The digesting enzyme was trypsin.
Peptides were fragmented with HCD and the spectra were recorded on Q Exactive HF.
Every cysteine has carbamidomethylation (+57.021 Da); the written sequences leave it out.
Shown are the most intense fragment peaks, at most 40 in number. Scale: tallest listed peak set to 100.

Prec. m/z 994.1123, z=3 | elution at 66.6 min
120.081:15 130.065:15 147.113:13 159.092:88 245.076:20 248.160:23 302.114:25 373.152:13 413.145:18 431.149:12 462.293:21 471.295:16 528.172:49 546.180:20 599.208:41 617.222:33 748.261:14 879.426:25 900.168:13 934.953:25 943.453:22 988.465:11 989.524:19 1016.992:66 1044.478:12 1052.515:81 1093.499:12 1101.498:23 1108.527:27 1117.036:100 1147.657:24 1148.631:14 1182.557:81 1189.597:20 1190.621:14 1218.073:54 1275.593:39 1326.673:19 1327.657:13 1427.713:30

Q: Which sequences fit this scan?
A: EDWDAMEAFQCAVTHAEGNQEVTITK
P(correct): 0.99

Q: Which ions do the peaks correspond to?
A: F immonium 120.081, y1 147.113, W immonium 159.092, b2 245.076, y2 248.160, internal DW 302.114, internal WDA 373.152, b3-18 413.145, b3 431.149, y4 462.293, b4-18 528.172, b4 546.180, b5-18 599.208, b5 617.222, b6 748.261, y16^2+ 879.426, y17-17^2+ 934.953, y17^2+ 943.453, y9 989.524, y18^2+ 1016.992, y19^2+ 1052.515, y20-17^2+ 1108.527, y20^2+ 1117.036, y21^2+ 1182.557, y11 1189.597, y22^2+ 1218.073, y23^2+ 1275.593, y12 1326.673, y13 1427.713

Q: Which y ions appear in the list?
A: y1, y2, y4, y9, y11, y12, y13, y16, y17, y18, y19, y20, y21, y22 and y23.